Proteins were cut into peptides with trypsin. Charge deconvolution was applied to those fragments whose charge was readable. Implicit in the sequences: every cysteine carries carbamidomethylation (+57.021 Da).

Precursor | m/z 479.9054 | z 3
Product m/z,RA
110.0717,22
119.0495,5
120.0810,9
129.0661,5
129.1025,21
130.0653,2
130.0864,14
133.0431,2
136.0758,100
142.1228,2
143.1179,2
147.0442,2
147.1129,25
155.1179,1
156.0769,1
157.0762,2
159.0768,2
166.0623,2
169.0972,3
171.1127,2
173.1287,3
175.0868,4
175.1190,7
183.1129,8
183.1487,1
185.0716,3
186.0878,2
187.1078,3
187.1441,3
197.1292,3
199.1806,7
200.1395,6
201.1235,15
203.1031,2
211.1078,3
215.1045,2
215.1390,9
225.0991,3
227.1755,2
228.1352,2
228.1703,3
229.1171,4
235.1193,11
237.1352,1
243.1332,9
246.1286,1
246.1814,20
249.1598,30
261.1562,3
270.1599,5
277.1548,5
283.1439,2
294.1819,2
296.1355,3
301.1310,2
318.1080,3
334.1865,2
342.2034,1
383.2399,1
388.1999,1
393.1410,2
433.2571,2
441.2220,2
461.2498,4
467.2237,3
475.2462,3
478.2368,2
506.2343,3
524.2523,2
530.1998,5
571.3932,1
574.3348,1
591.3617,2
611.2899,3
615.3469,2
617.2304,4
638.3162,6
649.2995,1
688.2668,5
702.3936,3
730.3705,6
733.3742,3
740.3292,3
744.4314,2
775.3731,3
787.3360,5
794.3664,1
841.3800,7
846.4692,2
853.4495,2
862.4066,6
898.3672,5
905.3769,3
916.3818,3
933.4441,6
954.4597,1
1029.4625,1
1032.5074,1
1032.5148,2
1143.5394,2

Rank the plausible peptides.
1. YLEVASHYNDVK (99%)

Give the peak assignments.
110.07 (immonium H) | 129.10 (y1-H2O) | 130.09 (y1-NH3) | 136.08 (immonium Y) | 143.12 (internal VA-CO) | 147.11 (y1) | 159.08 (internal AS) | 171.11 (internal VA) | 187.11 (internal DV-CO) | 201.12 (internal EV-CO) | 211.11 (internal EV-H2O) | 215.10 (internal DV) | 215.14 (internal LE-CO) | 225.10 (internal SH) | 228.17 (y2-H2O) | 229.12 (internal EV) | 243.13 (internal LE) | 246.18 (y2) | 249.16 (a2) | 277.15 (b2) | 296.14 (internal ASH) | 301.13 (internal HY) | 342.20 (internal LEV) | 393.14 (internal YND) | 467.22 (y8²⁺) | 475.25 (y4) | 530.20 (internal HYND) | 638.32 (y5) | 775.37 (y6) | 862.41 (y7) | 933.44 (y8) | 1032.51 (y9) | 1143.54 (y10-H2O)

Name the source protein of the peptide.
SFRICE_035717 (SFRICE_035717, A0A2H1WW36, Spodoptera frugiperda), residues 49 to 60 (shared; other genes: 1).